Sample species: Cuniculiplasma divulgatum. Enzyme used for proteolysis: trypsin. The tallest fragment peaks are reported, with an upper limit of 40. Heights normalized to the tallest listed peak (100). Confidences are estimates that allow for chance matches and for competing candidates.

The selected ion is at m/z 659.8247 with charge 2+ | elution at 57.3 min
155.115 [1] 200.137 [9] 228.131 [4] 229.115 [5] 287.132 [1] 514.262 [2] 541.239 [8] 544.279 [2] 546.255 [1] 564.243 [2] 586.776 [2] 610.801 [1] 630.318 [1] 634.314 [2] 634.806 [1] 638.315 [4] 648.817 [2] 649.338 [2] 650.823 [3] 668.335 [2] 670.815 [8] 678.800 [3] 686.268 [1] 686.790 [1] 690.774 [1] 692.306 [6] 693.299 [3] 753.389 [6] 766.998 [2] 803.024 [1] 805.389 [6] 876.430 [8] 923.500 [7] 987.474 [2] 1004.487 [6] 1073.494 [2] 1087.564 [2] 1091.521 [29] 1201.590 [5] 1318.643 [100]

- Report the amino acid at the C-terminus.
  That is arginine (R).

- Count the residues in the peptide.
  The peptide is 11 residues long.

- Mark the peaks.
  - y4+, 564.243
- y5+ +Q, 692.306
- y6+ +L, 805.389
- y7+ +A, 876.430
- y8+ +Q, 1004.487
- y9+ +S, 1091.521
- y9++, 546.255
- b2+ +NL, 228.131
- b5+ +SQA, 514.262
- y2-NH3+, 287.132
- y8-NH3+, 987.474
- y9-H2O+, 1073.494
- a2+, 200.137
- p-H2O++, 650.823
- p+, 1318.643

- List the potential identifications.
  NLSQALQEMER
Match confidence: 99%

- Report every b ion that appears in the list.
  b2 and b5.